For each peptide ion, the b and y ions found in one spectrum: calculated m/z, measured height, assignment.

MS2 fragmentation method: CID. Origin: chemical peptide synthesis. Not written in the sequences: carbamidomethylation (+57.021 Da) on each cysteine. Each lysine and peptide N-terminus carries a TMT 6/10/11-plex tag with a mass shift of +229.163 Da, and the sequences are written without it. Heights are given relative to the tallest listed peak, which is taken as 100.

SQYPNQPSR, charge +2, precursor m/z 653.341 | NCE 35
-----
317.202 ... 19 = b1
359.204 ... 16 = y3
431.214 ... 2 = y7^2+
445.261 ... 47 = b2
487.262 ... 10 = y4
495.244 ... 4 = y8^2+
601.305 ... 6 = y5
608.324 ... 98 = b3
698.358 ... 100 = y6
705.377 ... 3 = b4
819.420 ... 30 = b5
861.421 ... 44 = y7
947.478 ... 95 = b6
989.480 ... 30 = y8
1044.531 ... 1 = b7
1131.563 ... 21 = b8
-----

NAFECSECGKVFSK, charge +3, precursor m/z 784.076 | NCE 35
-----
305.692 ... 1 = y3^2+
344.213 ... 30 = b1
376.276 ... 19 = y1
415.250 ... 31 = b2
463.308 ... 30 = y2
533.855 ... 18 = y5^2+
562.319 ... 53 = b3
610.376 ... 76 = y3
642.381 ... 87 = y7^2+
691.361 ... 47 = b4
706.902 ... 12 = y8^2+
709.445 ... 54 = y4
750.418 ... 21 = y9^2+
821.392 ... 100 = b10^2+
830.434 ... 83 = y10^2+
851.392 ... 13 = b5
870.926 ... 77 = b11^2+
894.955 ... 52 = y11^2+
938.424 ... 10 = b6
944.460 ... 45 = b12^2+
968.489 ... 74 = y12^2+
987.976 ... 27 = b13^2+
1004.008 ... 75 = y13^2+
1066.703 ... 4 = y5
1067.467 ... 40 = b7
1123.724 ... 8 = y6
1227.497 ... 9 = b8
1283.755 ... 4 = y7
1284.519 ... 7 = b9
1412.797 ... 4 = y8
1499.829 ... 2 = y9
1641.776 ... 2 = b10
1659.860 ... 2 = y10
1788.902 ... 1 = y11
-----

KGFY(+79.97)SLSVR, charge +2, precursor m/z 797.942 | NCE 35
-----
274.187 ... 8 = y2
361.219 ... 18 = y3
474.303 ... 4 = y4
561.336 ... 11 = y5
587.428 ... 87 = b1
617.836 ... 16 = b6^2+
644.450 ... 10 = b2
661.352 ... 11 = b7^2+
710.886 ... 29 = b8^2+
791.518 ... 4 = b3
804.365 ... 3 = y6
951.434 ... 11 = y7
1008.455 ... 100 = y8
1034.548 ... 6 = b4
1121.580 ... 4 = b5
1234.664 ... 13 = b6
1321.696 ... 5 = b7
1420.764 ... 30 = b8
-----

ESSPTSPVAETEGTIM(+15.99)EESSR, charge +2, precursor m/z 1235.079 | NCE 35
-----
349.183 ... 5 = y3
359.213 ... 6 = b1
446.245 ... 15 = b2
478.226 ... 8 = y4
533.277 ... 71 = b3
607.268 ... 5 = y5
692.798 ... 5 = y12^2+
731.377 ... 29 = b5
754.304 ... 16 = y6
818.409 ... 79 = b6
826.378 ... 2 = y15^2+
867.388 ... 8 = y7
915.462 ... 13 = b7
968.435 ... 15 = y8
1014.531 ... 58 = b8
1025.457 ... 60 = y9
1085.568 ... 42 = b9
1154.499 ... 6 = y10
1214.610 ... 76 = b10
1255.547 ... 50 = y11
1315.658 ... 11 = b11
1384.590 ... 23 = y12
1444.700 ... 100 = b12
1455.627 ... 42 = y13
1501.722 ... 13 = b13
1554.695 ... 2 = y14
1602.770 ... 16 = b14
1651.748 ... 68 = y15
1715.854 ... 29 = b15
1738.780 ... 13 = y16
1862.889 ... 3 = b16
1936.880 ... 61 = y18
1991.932 ... 13 = b17
-----

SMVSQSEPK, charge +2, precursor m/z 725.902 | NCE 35
-----
317.202 ... 12 = b1
376.276 ... 10 = y1
448.243 ... 27 = b2
473.328 ... 100 = y2
502.285 ... 1 = y7^2+
547.311 ... 28 = b3
602.371 ... 5 = y3
634.343 ... 14 = b4
689.403 ... 22 = y4
762.402 ... 15 = b5
817.462 ... 6 = y5
849.434 ... 16 = b6
904.494 ... 36 = y6
978.476 ... 59 = b7
1003.562 ... 12 = y7
1075.529 ... 1 = b8
1134.603 ... 6 = y8
-----

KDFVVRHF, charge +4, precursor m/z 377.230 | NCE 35
-----
166.086 ... 12 = y1
230.127 ... 3 = y3^2+
279.661 ... 5 = y4^2+
294.218 ... 2 = b1^2+
303.145 ... 2 = y2
329.195 ... 6 = y5^2+
351.731 ... 59 = b2^2+
401.925 ... 19 = b6^3+
402.729 ... 21 = y6^2+
425.265 ... 57 = b3^2+
447.612 ... 100 = b7^3+
459.246 ... 11 = y3
460.243 ... 6 = y7^2+
474.800 ... 22 = b4^2+
524.334 ... 3 = b5^2+
558.315 ... 20 = y4
602.384 ... 19 = b6^2+
657.383 ... 2 = y5
-----

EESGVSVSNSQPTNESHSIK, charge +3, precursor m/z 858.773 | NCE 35
-----
288.700 ... 1 = y3^2+
357.229 ... 5 = y4^2+
359.213 ... 5 = b1
376.276 ... 32 = y1
400.745 ... 9 = y5^2+
465.266 ... 3 = y6^2+
488.255 ... 9 = b2
489.360 ... 19 = y2
522.288 ... 9 = y7^2+
572.812 ... 3 = y8^2+
575.287 ... 13 = b3
576.392 ... 52 = y3
621.338 ... 100 = y9^2+
632.309 ... 17 = b4
685.367 ... 22 = y10^2+
713.451 ... 36 = y4
728.883 ... 13 = y11^2+
731.377 ... 40 = b5
785.905 ... 12 = y12^2+
800.483 ... 51 = y5
818.409 ... 23 = b6
829.421 ... 22 = y13^2+
878.955 ... 1 = y14^2+
917.478 ... 30 = b7
922.471 ... 9 = y15^2+
929.525 ... 14 = y6
972.005 ... 3 = y16^2+
1000.516 ... 14 = y17^2+
1004.510 ... 17 = b8
1043.568 ... 29 = y7
1100.022 ... 22 = b19^2+
1108.553 ... 5 = y19^2+
1118.553 ... 12 = b9
1144.616 ... 8 = y8
1205.585 ... 13 = b10
1241.669 ... 64 = y9
1333.643 ... 61 = b11
1369.727 ... 3 = y10
1430.696 ... 1 = b12
1456.759 ... 1 = y11
1531.744 ... 3 = b13
1645.787 ... 3 = b14
1774.829 ... 4 = b15
1861.861 ... 3 = b16
-----

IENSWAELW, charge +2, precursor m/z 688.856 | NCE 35
-----
205.097 ... 22 = y1
318.181 ... 56 = y2
343.254 ... 17 = b1
447.224 ... 22 = y3
472.297 ... 28 = b2
518.261 ... 22 = y4
586.340 ... 17 = b3
673.372 ... 89 = b4
859.451 ... 33 = b5
930.488 ... 22 = b6
1059.531 ... 100 = b7
1172.615 ... 28 = b8
-----